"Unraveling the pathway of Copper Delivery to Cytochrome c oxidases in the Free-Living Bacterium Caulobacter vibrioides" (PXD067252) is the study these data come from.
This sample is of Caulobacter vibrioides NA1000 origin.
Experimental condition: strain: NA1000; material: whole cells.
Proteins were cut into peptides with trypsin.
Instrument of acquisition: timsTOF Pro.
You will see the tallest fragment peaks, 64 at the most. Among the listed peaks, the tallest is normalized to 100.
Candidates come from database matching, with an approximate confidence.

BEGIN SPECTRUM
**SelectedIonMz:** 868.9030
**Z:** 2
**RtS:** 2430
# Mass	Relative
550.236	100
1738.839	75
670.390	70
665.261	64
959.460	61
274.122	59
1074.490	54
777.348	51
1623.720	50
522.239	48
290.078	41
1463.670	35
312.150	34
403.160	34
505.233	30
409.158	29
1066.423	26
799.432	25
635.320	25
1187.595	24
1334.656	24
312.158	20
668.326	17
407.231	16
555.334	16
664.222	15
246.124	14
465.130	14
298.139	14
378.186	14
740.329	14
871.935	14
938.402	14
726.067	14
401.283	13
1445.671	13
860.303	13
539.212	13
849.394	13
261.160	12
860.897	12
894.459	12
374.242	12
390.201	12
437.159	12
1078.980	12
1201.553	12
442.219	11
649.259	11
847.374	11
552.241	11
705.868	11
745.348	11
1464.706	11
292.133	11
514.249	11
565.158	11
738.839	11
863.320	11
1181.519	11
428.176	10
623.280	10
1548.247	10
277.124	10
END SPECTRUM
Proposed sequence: IC(cam)EFLDC(cam)EPGDILR
Conf.: 0.99
Mods: carbamidomethylation on C2 and carbamidomethylation on C7; Calculated monoisotopic mass: 1735.7909 Da; Mass error: +0.3 ppm; Explained intensity: 45%; Bonds covered: 9 of 13; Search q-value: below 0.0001; Protein: Cro/CI family transcriptional regulator (CCNA_03379, A0A0H3CER7)
Marked peaks: [(401.283, "y3"), (670.390, "y6"), (799.432, "y7"), (959.460, "y8"), (1074.490, "y9"), (1187.595, "y10"), (1334.656, "y11"), (1463.670, "y12"), (1623.720, "y13"), (274.122, "b2"), (403.160, "b3"), (550.236, "b4"), (555.334, "y5-H2O"), (1445.671, "y12-H2O"), (246.124, "a2"), (522.239, "a4"), (390.201, "int(EFL)"), (505.233, "int(EFLD)")]